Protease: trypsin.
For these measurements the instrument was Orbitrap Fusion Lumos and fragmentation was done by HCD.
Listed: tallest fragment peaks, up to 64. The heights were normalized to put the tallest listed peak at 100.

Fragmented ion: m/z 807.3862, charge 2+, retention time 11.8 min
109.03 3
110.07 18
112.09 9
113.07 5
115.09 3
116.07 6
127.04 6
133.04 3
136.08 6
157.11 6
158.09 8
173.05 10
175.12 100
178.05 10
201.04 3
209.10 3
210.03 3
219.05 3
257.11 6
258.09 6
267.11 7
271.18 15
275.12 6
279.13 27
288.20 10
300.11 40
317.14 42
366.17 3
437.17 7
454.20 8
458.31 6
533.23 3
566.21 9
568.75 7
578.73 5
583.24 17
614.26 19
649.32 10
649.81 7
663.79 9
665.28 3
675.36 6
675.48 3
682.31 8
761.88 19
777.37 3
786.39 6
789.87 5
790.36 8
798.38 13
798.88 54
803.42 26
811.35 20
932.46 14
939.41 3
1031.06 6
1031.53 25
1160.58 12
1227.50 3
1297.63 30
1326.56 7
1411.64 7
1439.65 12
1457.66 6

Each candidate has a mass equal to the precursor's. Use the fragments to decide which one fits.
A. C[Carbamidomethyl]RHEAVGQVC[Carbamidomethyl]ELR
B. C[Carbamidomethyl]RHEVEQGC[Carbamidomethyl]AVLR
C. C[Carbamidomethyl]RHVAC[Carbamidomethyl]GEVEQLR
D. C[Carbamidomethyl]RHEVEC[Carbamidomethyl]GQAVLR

B; C[Carbamidomethyl]RHEVEQGC[Carbamidomethyl]AVLR. Matching b and y ions: 12 for A, 22 for B, 10 for C and 20 for D.

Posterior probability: 99%
What each peak is: 175.12 y1, 288.20 y2, 458.31 y4, 675.36 y6, 803.42 y7, 932.46 y8, 1031.53 y9, 1160.58 y10, 1297.63 y11, 649.32 y11 2+, 317.14 b2, 454.20 b3, 583.24 b4, 682.31 b5, 811.35 b6, 939.41 b7, 578.73 b9 2+, 1227.50 b10, 614.26 b10 2+, 1326.56 b11, 663.79 b11 2+, 1439.65 b12, 157.11 y1-H2O, 158.09 y1-NH3, 271.18 y2-NH3, 786.39 y7-NH3, 300.11 b2-NH3, 437.17 b3-NH3, 566.21 b4-NH3, 665.28 b5-NH3, 133.04 a1, 798.38 precursor-H2O 2+, 798.88 precursor-NH3 2+, 267.11 internal-HE, 110.07 H immonium, 112.09 R-NH3 immonium